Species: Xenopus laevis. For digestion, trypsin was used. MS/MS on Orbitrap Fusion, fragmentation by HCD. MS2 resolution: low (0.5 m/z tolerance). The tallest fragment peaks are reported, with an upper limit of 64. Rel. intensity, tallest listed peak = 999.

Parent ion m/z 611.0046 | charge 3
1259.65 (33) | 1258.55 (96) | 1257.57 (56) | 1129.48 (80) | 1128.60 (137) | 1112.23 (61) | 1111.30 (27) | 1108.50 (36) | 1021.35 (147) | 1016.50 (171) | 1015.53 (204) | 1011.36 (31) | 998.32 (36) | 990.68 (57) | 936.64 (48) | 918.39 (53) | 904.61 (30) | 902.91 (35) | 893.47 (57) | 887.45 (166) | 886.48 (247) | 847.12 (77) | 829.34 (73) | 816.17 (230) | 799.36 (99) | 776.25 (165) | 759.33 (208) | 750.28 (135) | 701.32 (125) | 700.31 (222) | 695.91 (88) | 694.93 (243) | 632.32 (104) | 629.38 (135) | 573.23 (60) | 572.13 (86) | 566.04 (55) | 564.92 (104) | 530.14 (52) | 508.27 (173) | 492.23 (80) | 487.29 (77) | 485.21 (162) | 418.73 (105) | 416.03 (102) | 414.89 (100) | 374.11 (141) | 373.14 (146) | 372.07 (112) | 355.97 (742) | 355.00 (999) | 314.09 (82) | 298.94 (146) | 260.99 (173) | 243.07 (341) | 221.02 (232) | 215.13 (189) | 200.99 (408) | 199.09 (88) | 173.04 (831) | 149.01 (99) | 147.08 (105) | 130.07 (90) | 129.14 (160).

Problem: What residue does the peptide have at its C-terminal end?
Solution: It is lysine (K).

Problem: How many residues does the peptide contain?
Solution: 16 amino acid residues.

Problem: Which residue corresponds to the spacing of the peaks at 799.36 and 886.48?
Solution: Measured gap 87.12 versus residue mass 87.03: a match to serine (S).

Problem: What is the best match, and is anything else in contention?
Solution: SLLEMELESVGIRLNK, firm, 99%

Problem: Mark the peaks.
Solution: 147.08 [y1] | 260.99 [y2] | 374.11 [y3] | 530.14 [y4] | 700.31 [y6] | 799.36 [y7] | 886.48 [y8] | 1015.53 [y9] | 508.27 [y9^2] | 1128.60 [y10] | 564.92 [y10^2] | 1257.57 [y11] | 629.38 [y11^2] | 694.93 [y12^2] | 759.33 [y13^2] | 200.99 [b2] | 314.09 [b3] | 243.07 [y2-H2O] | 750.28 [y13-H2O^2] | 173.04 [a2] | 816.17 [y14^2 or b7] | 701.32 [y6 isotope] | 887.45 [y8 isotope] | 1129.48 [y10 isotope]

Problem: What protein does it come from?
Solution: Developmentally-regulated GTP-binding protein 2 (drg2.S, Q76FS4), residues 157 to 172.